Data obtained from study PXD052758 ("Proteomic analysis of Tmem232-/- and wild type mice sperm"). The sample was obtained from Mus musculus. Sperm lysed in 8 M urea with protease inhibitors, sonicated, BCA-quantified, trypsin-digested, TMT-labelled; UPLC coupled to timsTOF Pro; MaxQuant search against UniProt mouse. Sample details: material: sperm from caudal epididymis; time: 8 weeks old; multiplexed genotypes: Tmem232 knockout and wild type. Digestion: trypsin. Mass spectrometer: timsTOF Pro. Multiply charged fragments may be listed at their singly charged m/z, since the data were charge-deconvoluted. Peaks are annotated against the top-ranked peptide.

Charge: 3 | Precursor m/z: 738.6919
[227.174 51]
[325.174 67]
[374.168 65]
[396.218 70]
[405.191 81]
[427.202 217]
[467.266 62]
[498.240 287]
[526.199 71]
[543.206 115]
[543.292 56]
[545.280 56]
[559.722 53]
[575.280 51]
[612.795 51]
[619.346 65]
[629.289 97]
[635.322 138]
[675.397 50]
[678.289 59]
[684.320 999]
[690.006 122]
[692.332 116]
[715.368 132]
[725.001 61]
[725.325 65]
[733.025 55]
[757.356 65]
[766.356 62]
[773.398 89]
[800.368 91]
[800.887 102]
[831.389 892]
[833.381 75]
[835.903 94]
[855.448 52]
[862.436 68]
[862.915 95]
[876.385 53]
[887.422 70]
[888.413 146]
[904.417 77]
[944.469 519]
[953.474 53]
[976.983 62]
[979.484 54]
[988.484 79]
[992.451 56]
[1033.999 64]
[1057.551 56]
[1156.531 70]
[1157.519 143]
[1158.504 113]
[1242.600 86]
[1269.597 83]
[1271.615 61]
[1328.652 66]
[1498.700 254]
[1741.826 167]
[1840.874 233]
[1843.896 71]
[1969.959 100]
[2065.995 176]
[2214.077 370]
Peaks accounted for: internal-II (227.174), b3 (374.168), internal-FWA (405.191), y3 (427.202), y4 (498.240), y10^2+ (635.322), y5 (684.320), precursor-NH3^3+ (733.025), b8 (773.398), y14^2+ (800.368), y6 (831.389), y15^2+ (835.903), y16-NH3^2+ (862.915), b9 (888.413), y7 (944.469), y19^2+ (1033.999), y8 (1057.551), b12 (1157.519), y13 (1498.700), y16 (1741.826), y17 (1840.874), y18 (1969.959)
Rank 1: FPQ(+0.98)VAATGDGPDIIFWAHDR (70%); else FPQVAATGDGPDIIFWAHDR picked at isotope +1 (25%)
A deamidated peptide is hard to tell from a heavier isotope of the unmodified one.
Protein's organism: Escherichia coli